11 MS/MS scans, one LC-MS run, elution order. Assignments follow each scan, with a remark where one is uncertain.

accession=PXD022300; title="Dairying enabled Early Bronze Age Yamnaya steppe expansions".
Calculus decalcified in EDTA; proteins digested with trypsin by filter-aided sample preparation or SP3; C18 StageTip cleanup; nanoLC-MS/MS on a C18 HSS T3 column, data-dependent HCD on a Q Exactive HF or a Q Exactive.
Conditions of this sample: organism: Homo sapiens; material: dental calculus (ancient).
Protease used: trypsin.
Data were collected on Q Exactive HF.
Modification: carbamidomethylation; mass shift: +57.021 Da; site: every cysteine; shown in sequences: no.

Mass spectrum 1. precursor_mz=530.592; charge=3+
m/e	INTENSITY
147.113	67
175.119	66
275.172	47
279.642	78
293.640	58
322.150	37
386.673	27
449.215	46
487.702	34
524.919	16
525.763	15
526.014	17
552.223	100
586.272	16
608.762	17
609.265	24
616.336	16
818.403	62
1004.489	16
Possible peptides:
1. REYHN(+0.98)ESDALVGAK (0.75)
2. something else (0.25)
Fragment ions: y1 at 147.113, y3 at 275.172, b4 2+ at 293.640, b3 at 449.215, p-NH3 3+ at 524.919, b9 2+ at 552.223, b4 at 586.272, b10 2+ at 608.762, b10 2+ M+1 at 609.265, y10 at 1004.489

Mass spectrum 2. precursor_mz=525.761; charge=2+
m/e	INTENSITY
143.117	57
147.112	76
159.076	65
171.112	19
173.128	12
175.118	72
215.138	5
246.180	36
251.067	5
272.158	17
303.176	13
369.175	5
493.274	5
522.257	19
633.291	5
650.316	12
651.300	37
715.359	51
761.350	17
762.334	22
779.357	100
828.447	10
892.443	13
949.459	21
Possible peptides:
1. TGLQQ(+0.98)M(+15.99)EVK (0.80)
2. TGLQ(+0.98)QM(+15.99)EVK (0.20)
Fragment ions, assuming the first: GL-CO internal at 143.117, y1 at 147.112, b2 at 159.076, GL internal at 171.112, y2 at 246.180, b3 at 272.158, y4 at 522.257, y5-H2O at 633.291, y5 at 651.300, y6-CH4SO at 715.359, y6-H2O at 761.350, y6-NH3 at 762.334, y6 at 779.357, y7-CH4SO at 828.447, y7 at 892.443, y8 at 949.459

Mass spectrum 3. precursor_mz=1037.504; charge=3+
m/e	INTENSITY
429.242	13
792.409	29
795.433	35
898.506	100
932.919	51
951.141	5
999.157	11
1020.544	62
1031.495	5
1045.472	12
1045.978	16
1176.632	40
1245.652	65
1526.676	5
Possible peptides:
1. TARSLLN(+0.98)DVQFGQFGDDPKEEVM(+15.99)VLER (0.30)
2. TARSLLNDVQFGQ(+0.98)FGDDPKEEVM(+15.99)VLER (0.05)
3. TARSLLNDVQ(+0.98)FGQFGDDPKEEVM(+15.99)VLER (0.05)
4. TARSLLNDVQFGQFGDDPKEEVM(+15.99)VLER as its M+1 isotope (0.05)
5. something else (0.55)
Fragment ions, assuming the first: p-H2O 3+ at 1031.495, y10 at 1245.652

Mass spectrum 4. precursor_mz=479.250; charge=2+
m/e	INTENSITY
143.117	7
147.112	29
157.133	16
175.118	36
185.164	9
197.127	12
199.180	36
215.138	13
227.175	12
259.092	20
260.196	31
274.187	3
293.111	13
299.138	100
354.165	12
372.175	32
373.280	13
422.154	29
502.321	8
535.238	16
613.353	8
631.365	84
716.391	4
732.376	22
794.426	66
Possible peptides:
1. YYEQ(+0.98)LIK (0.95)
Elemental formula: C46H68N8O14; Calculated mass: 956.4855 Da; Order taken from the database: none
Fragment ions: y1 at 147.112, LI-CO internal at 199.180, LI internal at 227.175, EQ(+0.98) internal at 259.092, y2 at 260.196, YE internal at 293.111, a2 at 299.138, EQ(+0.98)L-H2O internal at 354.165, EQ(+0.98)L internal at 372.175, y3 at 373.280, YEQ(+0.98) internal at 422.154, y4 at 502.321, YEQ(+0.98)L internal at 535.238, y5-H2O at 613.353, y5 at 631.365, y6 at 794.426

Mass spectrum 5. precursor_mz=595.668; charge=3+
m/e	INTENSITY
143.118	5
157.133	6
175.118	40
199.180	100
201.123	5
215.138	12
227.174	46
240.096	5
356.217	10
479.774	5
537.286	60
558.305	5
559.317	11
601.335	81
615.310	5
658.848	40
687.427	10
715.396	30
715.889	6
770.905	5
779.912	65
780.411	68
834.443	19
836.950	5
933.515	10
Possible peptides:
1. IIELDKN(+0.98)RN(+0.98)NVVLSR (0.60)
2. IIELDKN(+0.98)RNN(+0.98)VVLSR (0.25)
3. IIELDKNRN(+0.98)N(+0.98)VVLSR (0.05)
Fragment ions, assuming the first: y1 at 175.118, a2 at 199.180, LS internal at 201.123, b2 at 227.174, b3 at 356.217, y8 2+ at 479.774, y9 2+ at 537.286, y10 2+ at 601.335, y11 2+ at 658.848, y12 2+ at 715.396, y13-H2O 2+ at 770.905, y13 2+ at 779.912, y13 2+ M+1 at 780.411

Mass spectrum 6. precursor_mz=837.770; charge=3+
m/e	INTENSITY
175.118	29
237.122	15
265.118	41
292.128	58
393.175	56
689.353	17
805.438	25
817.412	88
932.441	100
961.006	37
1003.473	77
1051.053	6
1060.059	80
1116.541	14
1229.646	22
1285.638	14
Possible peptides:
1. GAYTPTPAVSHSILLAN(+0.98)GAGTEAGVR (0.90)
Elemental formula: C109H175N31O37; Calculated mass: 2510.2765 Da; Order taken from the database: G1-Y3, P5-T6, P7-I13, G18-A19, G20-V25
Fragment ions: y1 at 175.118, YT-CO internal at 237.122, YT internal at 265.118, b3 at 292.128, b4 at 393.175, y7 at 689.353, y9 at 817.412, y10 at 932.441, y20 2+ at 961.006, y11 at 1003.473, y22-H2O 2+ at 1051.053, y22 2+ at 1060.059, y13 at 1229.646

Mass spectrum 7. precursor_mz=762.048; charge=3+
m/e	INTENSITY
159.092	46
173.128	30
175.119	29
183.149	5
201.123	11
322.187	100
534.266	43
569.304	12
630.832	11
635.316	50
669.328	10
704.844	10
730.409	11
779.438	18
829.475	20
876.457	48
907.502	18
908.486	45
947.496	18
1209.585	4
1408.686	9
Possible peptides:
1. VDRPTPLQ(+0.98)WN(+0.98)QAIQTPDFR (0.75)
2. VDRPTPLQ(+0.98)WNQ(+0.98)AIQTPDFR (0.15)
3. VDRPTPLQWN(+0.98)Q(+0.98)AIQTPDFR (0.10)
Fragment ions, assuming the first: immonium W at 159.092, y1 at 175.119, y2 at 322.187, y4 at 534.266, b5 at 569.304, y5 at 635.316, b11 2+ at 669.328, b12 2+ at 704.844, b7 at 779.438, y7 at 876.457, b8 at 908.486, y8 at 947.496, b10 at 1209.585, b12 at 1408.686

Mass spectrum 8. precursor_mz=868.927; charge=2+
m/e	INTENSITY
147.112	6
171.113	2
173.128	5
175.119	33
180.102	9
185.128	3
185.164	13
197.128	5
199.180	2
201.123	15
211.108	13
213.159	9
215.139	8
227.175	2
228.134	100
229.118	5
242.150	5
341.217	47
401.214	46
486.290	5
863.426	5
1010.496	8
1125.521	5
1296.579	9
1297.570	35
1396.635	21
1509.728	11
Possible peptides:
1. VQLVGDDFFVTN(+0.98)PER (0.50)
2. VQIVGDDFFVTN(+0.98)PER (0.50)
Fragment ions, assuming the first: VT-CO internal at 173.128, y1 at 175.119, LV-CO internal at 185.164, VT internal at 201.123, b2-NH3 at 211.108, LV internal at 213.159, b2 at 228.134, QL internal at 242.150, b3 at 341.217, y3 at 401.214, y7 at 863.426, y8 at 1010.496, y9 at 1125.521, y11 at 1297.570, y12 at 1396.635, y13 at 1509.728

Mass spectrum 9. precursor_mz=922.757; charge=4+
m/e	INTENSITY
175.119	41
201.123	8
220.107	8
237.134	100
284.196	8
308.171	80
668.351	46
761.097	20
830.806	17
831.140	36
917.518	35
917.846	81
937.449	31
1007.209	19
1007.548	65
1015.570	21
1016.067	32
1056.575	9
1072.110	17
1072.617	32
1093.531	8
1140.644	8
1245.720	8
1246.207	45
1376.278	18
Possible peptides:
1. VHAVNFPGDPYPIHIDATFVPLRPGLIINNPHR as its M+1 isotope (0.85)
2. something else (0.15)
Elemental formula: C172H260N48O43; Calculated mass: 3685.9634 Da; Order taken from the database: V1-H2, V4-F6, P7-D9, P10-Y11, P12-I13, D16-H32
Fragment ions: y1 at 175.119, b2 at 237.134, GLI internal at 284.196, b3 at 308.171, b6 at 668.351, y22 3+ at 830.806, y22 3+ M+1 at 831.140, y24 3+ at 917.518, y24 3+ M+1 at 917.846, b9 at 937.449, y27 3+ at 1007.209, y27 3+ M+1 at 1007.548, y18 2+ at 1015.570, y18 2+ M+1 at 1016.067, y19 2+ at 1072.110, y19 2+ M+1 at 1072.617, y20 2+ at 1140.644, y22 2+ at 1245.720

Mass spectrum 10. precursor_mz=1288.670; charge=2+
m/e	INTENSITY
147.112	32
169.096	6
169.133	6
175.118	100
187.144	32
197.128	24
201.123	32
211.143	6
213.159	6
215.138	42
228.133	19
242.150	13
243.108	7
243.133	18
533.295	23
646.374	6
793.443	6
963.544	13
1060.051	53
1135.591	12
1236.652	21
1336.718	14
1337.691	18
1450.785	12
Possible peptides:
1. TLNQPDSQLQLTTGN(+0.98)GLFLSEGLK as its M+1 isotope (0.85)
2. something else (0.15)
Elemental formula: C112H183N29O40; Calculated mass: 2574.3177 Da; Order taken from the database: T1-L2, N3-Q4, P5-Q10, G14-N15, G16-L17, S20-L23
Fragment ions: y1 at 147.112, a2 at 187.144, b2-H2O at 197.128, LS internal at 201.123, b2 at 215.138, LN internal at 228.133, QL internal at 242.150, NQ internal at 243.108, y5 at 533.295, y6 at 646.374, y7 at 793.443, y9 at 963.544, y20 2+ at 1060.051, y11 at 1135.591, y12 at 1236.652, y13 at 1337.691, y14 at 1450.785

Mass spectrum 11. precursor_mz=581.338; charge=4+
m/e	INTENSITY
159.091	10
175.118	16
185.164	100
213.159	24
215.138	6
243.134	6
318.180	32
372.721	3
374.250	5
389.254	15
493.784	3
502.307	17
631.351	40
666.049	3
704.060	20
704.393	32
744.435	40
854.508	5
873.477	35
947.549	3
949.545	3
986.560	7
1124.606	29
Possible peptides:
1. LVDVWLRPLLEIEIEQAKR as its M+2 isotope (0.90)
Elemental formula: C107H178N28O29; Calculated mass: 2319.3315 Da; Order taken from the database: L1-V2, D3-V4, L6-E11, A17-K18
Fragment ions: immonium W at 159.091, y1 at 175.118, a2 at 185.164, b2 at 213.159, LE-CO internal at 215.138, LE internal at 243.134, y6 2+ at 372.721, y3 at 374.250, y8 2+ at 493.784, y4 at 502.307, y5 at 631.351, y6 at 744.435, y14 2+ at 854.508, y7 at 873.477, y15 2+ at 947.549, y8 at 986.560